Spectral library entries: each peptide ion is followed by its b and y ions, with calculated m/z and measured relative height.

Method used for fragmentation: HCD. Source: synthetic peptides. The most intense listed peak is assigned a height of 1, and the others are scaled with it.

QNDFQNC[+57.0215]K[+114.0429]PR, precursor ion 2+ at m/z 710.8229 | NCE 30
175.119 0.07 "y1" / 243.109 0.15 "b2" / 272.172 0.99 "y2" / 358.136 0.11 "b3" / 505.204 0.10 "b4" /
514.310 0.27 "y3" / 532.259 0.11 "y7++" / 674.340 0.40 "y4" / 788.383 1.00 "y5" / 916.442 0.55 "y6" /
1063.510 0.31 "y7" / 1178.537 0.30 "y8"

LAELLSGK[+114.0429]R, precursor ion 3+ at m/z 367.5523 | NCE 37
175.119 0.29 "y1" / 185.128 0.41 "b2" / 209.132 0.02 "y2++" / 314.171 0.35 "b3" / 417.257 0.17 "y2" /
427.255 0.03 "b4" / 474.278 0.25 "y3" / 561.310 1.00 "y4" / 674.394 0.45 "y5" / 684.393 0.01 "b7" /
787.478 0.13 "y6" / 916.521 0.01 "y7"

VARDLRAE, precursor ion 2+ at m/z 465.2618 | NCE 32
148.060 0.16 "y1" / 171.113 0.15 "b2" / 219.098 0.13 "y2" / 327.214 0.13 "b3" / 356.217 0.33 "b6++" /
380.209 0.09 "y6++" / 391.735 0.07 "b7++" / 415.728 0.12 "y7++" / 442.241 0.88 "b4" / 488.283 1.00 "y4" /
555.325 0.09 "b5" / 603.310 0.26 "y5"

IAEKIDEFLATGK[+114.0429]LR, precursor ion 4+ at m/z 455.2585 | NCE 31
175.119 0.16 "y1" / 185.128 0.15 "b2" / 265.674 0.10 "y3++" / 288.203 0.24 "y2" / 294.185 0.07 "y4++" /
314.171 0.03 "b3" / 344.709 0.24 "y5++" / 380.227 0.04 "y6++" / 400.213 0.04 "b7++" / 442.266 0.08 "b4" /
473.748 0.07 "b8++" / 530.341 0.25 "y3" / 587.362 1.00 "y4" / 688.410 0.92 "y5" / 759.447 0.73 "y6" /
799.420 0.27 "b7" / 817.449 0.05 "y13++" / 872.531 0.12 "y7" / 946.488 0.54 "b8" / 1059.572 0.04 "b9"

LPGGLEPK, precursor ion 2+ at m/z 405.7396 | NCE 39
147.113 0.18 "y1" / 211.144 0.02 "b2" / 244.166 1.00 "y2" / 325.187 0.17 "b4" / 349.198 0.15 "y7++" /
373.208 0.02 "y3" / 543.314 0.07 "y5" / 600.335 0.39 "y6" / 697.388 0.07 "y7"

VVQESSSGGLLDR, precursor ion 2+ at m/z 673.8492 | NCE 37
175.119 0.60 "y1" / 199.144 0.29 "b2" / 290.146 0.13 "y2" / 327.203 0.19 "b3" / 403.230 0.17 "y3" /
456.245 0.05 "b4" / 516.314 0.07 "y4" / 543.277 0.01 "b5" / 573.336 0.17 "y5" / 630.357 0.47 "y6" /
717.389 0.47 "y7" / 804.421 0.47 "y8" / 891.453 1.00 "y9" / 1020.496 0.67 "y10" / 1148.554 0.35 "y11" /
1247.623 0.03 "y12"

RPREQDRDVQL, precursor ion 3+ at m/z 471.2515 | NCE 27
132.102 0.59 "y1" / 270.156 0.31 "b4++" / 359.229 0.24 "y3" / 391.699 0.76 "b6++" / 469.749 0.31 "b7++" /
527.263 0.86 "b8++" / 576.797 0.69 "b9++" / 628.323 1.00 "y10++" / 630.357 0.41 "y5" / 640.826 0.31 "b10++" /
873.442 0.17 "y7"

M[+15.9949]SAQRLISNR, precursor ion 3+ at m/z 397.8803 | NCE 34
175.119 0.32 "y1" / 235.075 0.05 "b2" / 289.162 0.09 "y2" / 376.194 1.00 "y3" / 379.735 0.18 "y6++" /
443.764 0.68 "y7++" / 479.283 0.74 "y8++" / 489.278 0.36 "y4" / 522.799 0.61 "y9++" / 602.362 0.32 "y5"

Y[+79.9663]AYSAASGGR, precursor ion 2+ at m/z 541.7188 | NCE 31
175.119 0.05 "y1" / 232.140 0.03 "y2" / 289.162 0.16 "y3" / 315.074 0.19 "b2" / 376.194 0.43 "y4" /
447.231 0.60 "y5" / 478.137 0.44 "b3" / 518.268 0.46 "y6" / 565.169 0.09 "b4" / 605.300 1.00 "y7" /
636.207 0.04 "b5" / 707.244 0.02 "b6" / 768.363 0.06 "y8" / 839.401 0.02 "y9"

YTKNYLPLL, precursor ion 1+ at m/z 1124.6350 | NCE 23
342.239 0.04 "y3" / 455.323 0.03 "y4" / 507.256 0.03 "b4" / 670.320 0.09 "b5" / 732.429 0.01 "y6" /
783.404 1.00 "b6" / 860.524 0.03 "y7" / 880.456 0.03 "b7" / 993.540 0.13 "b8"

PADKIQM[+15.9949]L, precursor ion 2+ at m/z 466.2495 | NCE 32
132.102 0.25 "y1" / 169.097 0.64 "b2" / 279.137 0.51 "y2" / 284.124 0.39 "b3" / 400.702 0.18 "b7++" /
407.196 0.37 "y3" / 412.219 0.42 "b4" / 520.280 0.09 "y4" / 525.303 0.36 "b5" / 648.375 0.13 "y5" /
653.362 0.33 "b6" / 763.402 0.63 "y6" / 800.397 0.11 "b7" / 834.439 1.00 "y7"

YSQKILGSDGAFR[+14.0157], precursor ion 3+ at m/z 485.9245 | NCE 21
189.135 0.02 "y1" / 251.103 0.23 "b2" / 290.148 0.08 "y5++" / 310.674 0.02 "b5++" / 333.664 0.09 "y6++" /
336.203 0.13 "y2" / 362.175 0.08 "y7++" / 367.216 0.12 "b6++" / 379.161 0.01 "b3" / 395.727 0.02 "b7++" /
407.240 0.09 "y3" / 418.717 0.10 "y8++" / 439.243 0.04 "b8++" / 464.262 0.44 "y4" / 496.756 0.20 "b9++" /
507.256 0.05 "b4" / 525.267 0.04 "b10++" / 539.306 0.20 "y10++" / 579.289 0.28 "y5" / 603.336 0.62 "y11++" /
620.340 0.20 "b5" / 646.852 1.00 "y12++" / 666.321 0.11 "y6" / 723.342 0.40 "y7" / 733.424 0.13 "b6" /
790.446 0.09 "b7" / 836.426 0.09 "y8" / 877.478 0.02 "b8" / 949.510 0.05 "y9" / 992.505 0.01 "b9"

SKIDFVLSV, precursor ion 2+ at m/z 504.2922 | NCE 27
118.086 0.27 "y1" / 205.118 1.00 "y2" / 216.134 0.08 "b2" / 318.202 0.11 "y3" / 329.218 0.05 "b3" /
345.695 0.02 "b6++" / 402.237 0.04 "b7++" / 417.271 0.02 "y4" / 444.245 0.06 "b4" / 445.753 0.05 "b8++" /
591.314 0.12 "b5" / 690.382 0.59 "b6" / 803.466 0.61 "b7" / 890.498 0.21 "b8"